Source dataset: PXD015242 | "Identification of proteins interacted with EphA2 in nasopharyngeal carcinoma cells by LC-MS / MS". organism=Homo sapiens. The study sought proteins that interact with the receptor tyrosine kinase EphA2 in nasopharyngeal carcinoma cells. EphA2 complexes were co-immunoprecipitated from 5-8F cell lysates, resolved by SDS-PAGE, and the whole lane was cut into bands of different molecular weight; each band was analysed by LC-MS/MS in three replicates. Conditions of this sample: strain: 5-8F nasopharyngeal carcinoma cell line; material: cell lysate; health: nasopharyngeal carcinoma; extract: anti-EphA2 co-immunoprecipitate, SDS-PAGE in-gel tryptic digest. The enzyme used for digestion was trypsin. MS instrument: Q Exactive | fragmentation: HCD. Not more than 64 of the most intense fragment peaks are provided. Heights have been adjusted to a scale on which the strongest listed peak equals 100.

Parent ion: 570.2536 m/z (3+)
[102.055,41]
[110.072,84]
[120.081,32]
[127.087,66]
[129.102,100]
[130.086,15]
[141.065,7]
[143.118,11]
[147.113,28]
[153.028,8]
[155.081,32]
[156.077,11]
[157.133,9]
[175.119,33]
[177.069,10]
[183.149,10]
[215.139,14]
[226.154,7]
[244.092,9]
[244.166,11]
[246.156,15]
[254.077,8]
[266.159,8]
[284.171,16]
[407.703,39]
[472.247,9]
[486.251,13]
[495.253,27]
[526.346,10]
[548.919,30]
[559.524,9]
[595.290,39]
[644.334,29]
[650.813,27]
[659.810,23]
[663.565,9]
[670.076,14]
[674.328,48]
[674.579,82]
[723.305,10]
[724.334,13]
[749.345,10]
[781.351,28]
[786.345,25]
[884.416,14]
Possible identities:
1. M[Oxidation]GGEEAEIRFC[Carbamidomethyl]EHK | 0.99
Monoisotopic mass: 1707.7345 Da | Precursor error: +2.6 ppm | Share of listed intensity explained: 50% | Source protein: ATP-dependent RNA helicase A (DHX9, Q08211) | Neutral mass: 1707.739 Da | Residues the ladder does not order: A6-E7, I8-E12
Ion assignments:
| m/z | ion |
|---|---|
| 102.055 | E immonium |
| 110.072 | H immonium |
| 120.081 | F immonium |
| 129.102 | y1-H2O |
| 130.086 | y1-NH3 |
| 141.065 | b2-CH4SO |
| 147.113 | y1 |
| 177.069 | a2 |
| 244.092 | int. GGE |
| 266.159 | y2-H2O |
| 284.171 | y2 |
| 486.251 | y7-H2O²⁺ |
| 495.253 | y7²⁺ |
| 548.919 | parent-CH4SO³⁺ |
| 595.290 | y9²⁺ |
| 650.813 | y10-H2O²⁺ |
| 659.810 | y10²⁺ |
| 724.334 | y11²⁺ |
| 781.351 | y13²⁺ |